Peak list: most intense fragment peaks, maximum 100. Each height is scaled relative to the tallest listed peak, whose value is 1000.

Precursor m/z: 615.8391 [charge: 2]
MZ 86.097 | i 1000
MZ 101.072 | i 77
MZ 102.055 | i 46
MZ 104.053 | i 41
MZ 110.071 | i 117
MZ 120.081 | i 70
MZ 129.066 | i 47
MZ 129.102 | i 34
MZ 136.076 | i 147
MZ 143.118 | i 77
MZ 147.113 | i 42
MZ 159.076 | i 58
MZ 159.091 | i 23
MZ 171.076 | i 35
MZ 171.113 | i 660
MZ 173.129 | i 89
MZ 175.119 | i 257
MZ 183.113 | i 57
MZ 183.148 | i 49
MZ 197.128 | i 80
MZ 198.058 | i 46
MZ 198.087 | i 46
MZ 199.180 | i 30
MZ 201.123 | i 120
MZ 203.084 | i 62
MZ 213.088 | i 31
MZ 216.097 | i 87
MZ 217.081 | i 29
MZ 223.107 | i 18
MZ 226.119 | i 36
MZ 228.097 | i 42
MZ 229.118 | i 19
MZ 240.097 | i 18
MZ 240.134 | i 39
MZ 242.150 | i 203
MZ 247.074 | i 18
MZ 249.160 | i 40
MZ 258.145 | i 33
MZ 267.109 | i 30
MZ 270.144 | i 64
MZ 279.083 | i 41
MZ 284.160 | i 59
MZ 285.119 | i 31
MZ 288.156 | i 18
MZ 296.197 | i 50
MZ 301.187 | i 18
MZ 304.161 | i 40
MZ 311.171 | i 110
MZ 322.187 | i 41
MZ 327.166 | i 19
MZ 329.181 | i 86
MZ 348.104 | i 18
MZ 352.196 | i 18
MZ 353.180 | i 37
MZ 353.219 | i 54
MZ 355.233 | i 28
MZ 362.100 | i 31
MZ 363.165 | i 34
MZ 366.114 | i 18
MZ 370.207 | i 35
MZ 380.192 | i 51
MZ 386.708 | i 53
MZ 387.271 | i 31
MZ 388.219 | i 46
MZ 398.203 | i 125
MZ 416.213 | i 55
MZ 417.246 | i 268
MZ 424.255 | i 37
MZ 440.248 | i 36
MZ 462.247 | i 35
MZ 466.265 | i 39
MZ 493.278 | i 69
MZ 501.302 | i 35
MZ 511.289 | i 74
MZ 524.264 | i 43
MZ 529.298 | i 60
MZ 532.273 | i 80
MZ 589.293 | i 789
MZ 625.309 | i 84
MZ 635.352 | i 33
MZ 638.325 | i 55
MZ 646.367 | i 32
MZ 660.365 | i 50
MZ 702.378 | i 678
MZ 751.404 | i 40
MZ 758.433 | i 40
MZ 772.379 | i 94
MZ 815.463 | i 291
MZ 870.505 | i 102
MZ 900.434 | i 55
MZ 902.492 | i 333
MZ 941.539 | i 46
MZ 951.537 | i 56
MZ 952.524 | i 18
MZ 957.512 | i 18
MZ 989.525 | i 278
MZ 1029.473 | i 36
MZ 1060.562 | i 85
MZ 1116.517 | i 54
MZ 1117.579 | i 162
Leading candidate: LGASSLLGDIER (high)
Formula: C52H91N15O19
Monoisotopic mass: 1229.6616 Da
Share of listed intensity explained: 70%
Bonds covered: 11 of 11
Matched peaks: 175.119 (y1) | 304.161 (y2) | 417.246 (y3) | 532.273 (y4) | 589.293 (y5) | 702.378 (y6) | 815.463 (y7) | 902.492 (y8) | 989.525 (y9) | 1060.562 (y10) | 1117.579 (y11) | 171.113 (b2) | 242.150 (b3) | 329.181 (b4) | 416.213 (b5) | 529.298 (b6) | 311.171 (b4-H2O) | 398.203 (b5-H2O) | 511.289 (b6-H2O) | 143.118 (a2) | 301.187 (a4) | 388.219 (a5) | 501.302 (a6) | 101.072 (int. GA-CO) | 129.066 (int. GA) | 159.076 (int. AS) | 173.129 (int. SL-CO) | 183.113 (int. SL-H2O) | 198.087 (int. GAS-H2O) | 201.123 (int. SL) | 216.097 (int. GAS) | 229.118 (int. DI) | 270.144 (int. SSL-H2O) | 288.156 (int. SSL) | 86.097 (L/I immonium) | 102.055 (E immonium)

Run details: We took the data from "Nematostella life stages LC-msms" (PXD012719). Material from Nematostella vectensis was analysed. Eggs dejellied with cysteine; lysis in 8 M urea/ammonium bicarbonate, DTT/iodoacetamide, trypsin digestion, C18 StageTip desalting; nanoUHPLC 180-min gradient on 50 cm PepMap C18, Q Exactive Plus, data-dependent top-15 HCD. Proteolysis: trypsin. Note that fragmentation was by HCD.